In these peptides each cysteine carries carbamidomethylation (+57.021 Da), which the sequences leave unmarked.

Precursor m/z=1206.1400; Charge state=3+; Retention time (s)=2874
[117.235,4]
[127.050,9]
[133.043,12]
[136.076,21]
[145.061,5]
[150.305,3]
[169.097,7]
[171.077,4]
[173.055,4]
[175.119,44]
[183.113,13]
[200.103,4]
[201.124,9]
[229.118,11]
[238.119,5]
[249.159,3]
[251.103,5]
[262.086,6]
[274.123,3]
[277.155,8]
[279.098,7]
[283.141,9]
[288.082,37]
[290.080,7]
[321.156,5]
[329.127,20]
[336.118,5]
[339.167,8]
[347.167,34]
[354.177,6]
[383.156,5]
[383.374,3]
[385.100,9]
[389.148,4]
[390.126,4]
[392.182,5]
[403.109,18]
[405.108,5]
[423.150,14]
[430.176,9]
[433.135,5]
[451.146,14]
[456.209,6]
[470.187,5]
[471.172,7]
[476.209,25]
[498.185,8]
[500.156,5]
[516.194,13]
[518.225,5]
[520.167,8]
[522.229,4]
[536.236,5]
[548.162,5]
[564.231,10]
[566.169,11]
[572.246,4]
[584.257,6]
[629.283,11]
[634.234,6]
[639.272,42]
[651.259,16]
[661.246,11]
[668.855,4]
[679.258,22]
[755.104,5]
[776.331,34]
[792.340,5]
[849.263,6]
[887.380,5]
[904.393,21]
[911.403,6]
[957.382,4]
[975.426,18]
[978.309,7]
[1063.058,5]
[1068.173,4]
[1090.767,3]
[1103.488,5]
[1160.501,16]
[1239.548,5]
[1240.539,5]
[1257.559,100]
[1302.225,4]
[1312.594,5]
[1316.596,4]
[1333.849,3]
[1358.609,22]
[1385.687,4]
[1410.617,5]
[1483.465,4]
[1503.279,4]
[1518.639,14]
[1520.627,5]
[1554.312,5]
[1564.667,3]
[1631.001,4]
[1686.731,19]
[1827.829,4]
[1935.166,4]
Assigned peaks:
175.119 → y1
347.167 → y3
476.209 → y4
639.272 → y5
776.331 → y6
904.393 → y7
975.426 → y8
1103.488 → y9
1160.501 → y10
1257.559 → y11
629.283 → y11^2+
1358.609 → y12
1518.639 → y13
1686.731 → y15
229.118 → b2
516.194 → b5
679.258 → b6
792.340 → b7
572.246 → y10-NH3^2+
1239.548 → y11-H2O
1240.539 → y11-NH3
383.156 → b4-H2O
498.185 → b5-H2O
661.246 → b6-H2O
201.124 → a2
651.259 → a6
145.061 → int(DG-CO)
169.097 → int(PA)
173.055 → int(DG)
200.103 → int(QA)
249.159 → int(YL-CO)
251.103 → int(DY-CO)
262.086 → int(CT)
274.123 → int(LC)
277.155 → int(YL)
279.098 → int(DY)
283.141 → int(PGQ)
288.082 → int(DDG)
290.080 → int(CE)
329.127 → int(CPA)
336.118 → int(GDY)
354.177 → int(PGQA)
392.182 → int(DYL)
403.109 → int(DDGD)
405.108 → int(CED)
430.176 → int(PACT)
451.146 → int(DGDY)
133.043 → immonium C(cam)
136.076 → immonium Y
Proposed peptide: LDDGDYLCEDGCQNNCPACTPGQAQHYEGDR isolated at M+1
ID confidence: more likely than not, 80%
Neutral mass: 3615.398 Da (M+1 peak)

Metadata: Derived from Homo sapiens. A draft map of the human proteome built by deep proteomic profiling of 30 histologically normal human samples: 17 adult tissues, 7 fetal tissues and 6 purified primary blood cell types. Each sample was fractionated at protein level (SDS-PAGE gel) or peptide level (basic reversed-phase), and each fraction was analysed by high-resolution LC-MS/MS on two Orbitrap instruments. Conditions of this sample: clinical group: histologically normal; time: adult; material: rectum; extract: basic reversed-phase peptide fractionation; method: basic reversed-phase fractionation, LTQ Orbitrap Elite; fraction: 14. Digested with trypsin. Ions fragmented via HCD.